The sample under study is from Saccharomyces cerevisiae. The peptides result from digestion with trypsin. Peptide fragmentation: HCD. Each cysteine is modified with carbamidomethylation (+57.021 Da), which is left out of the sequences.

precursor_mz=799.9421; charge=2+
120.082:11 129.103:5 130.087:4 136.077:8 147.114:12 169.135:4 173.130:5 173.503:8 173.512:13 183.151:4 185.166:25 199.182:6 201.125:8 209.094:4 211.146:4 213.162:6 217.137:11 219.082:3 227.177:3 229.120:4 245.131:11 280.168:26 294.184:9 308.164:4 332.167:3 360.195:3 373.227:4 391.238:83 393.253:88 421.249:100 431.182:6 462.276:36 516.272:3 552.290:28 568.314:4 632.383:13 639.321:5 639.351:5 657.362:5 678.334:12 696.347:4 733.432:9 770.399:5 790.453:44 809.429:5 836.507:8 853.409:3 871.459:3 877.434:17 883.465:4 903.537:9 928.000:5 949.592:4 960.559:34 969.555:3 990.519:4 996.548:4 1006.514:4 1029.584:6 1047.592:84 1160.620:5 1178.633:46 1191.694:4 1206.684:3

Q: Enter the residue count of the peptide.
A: 16 amino acid residues.

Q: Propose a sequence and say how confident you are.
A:
* [-17.0265]-QPVIMSGLGTGLAPFK - confident

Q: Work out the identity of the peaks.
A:
| m/z | ion |
|---|---|
| 120.082 | imm(F) |
| 129.103 | y1-H2O |
| 130.087 | y1-NH3 |
| 147.114 | y1 |
| 185.166 | int(VI-CO) |
| 209.094 | b2 |
| 213.162 | int(VI) |
| 217.137 | int(PF-CO) |
| 219.082 | int(MS) |
| 245.131 | int(PF) |
| 280.168 | a3 |
| 294.184 | y2 |
| 308.164 | b3 |
| 332.167 | int(IMS) |
| 373.227 | y3-H2O |
| 391.238 | y3 |
| 393.253 | a4 |
| 421.249 | b4 |
| 462.276 | y4 |
| 552.290 | b5 |
| 632.383 | y6 |
| 639.321 | b6 |
| 678.334 | b7-H2O |
| 696.347 | b7 |
| 733.432 | y7 |
| 790.453 | y8 |
| 809.429 | b8 |
| 903.537 | y9 |
| 960.559 | y10 |
| 1006.514 | b11-H2O |
| 1029.584 | y11-H2O |
| 1047.592 | y11 |
| 1160.620 | y12-H2O |
| 1178.633 | y12 |

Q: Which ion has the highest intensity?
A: m/z 421.249 is b4: the first 4 residues (QPVI), charge 1+.

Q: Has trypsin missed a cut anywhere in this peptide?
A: None present.

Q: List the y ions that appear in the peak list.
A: y1, y2, y3, y4, y6, y7, y8, y9, y10, y11 and y12.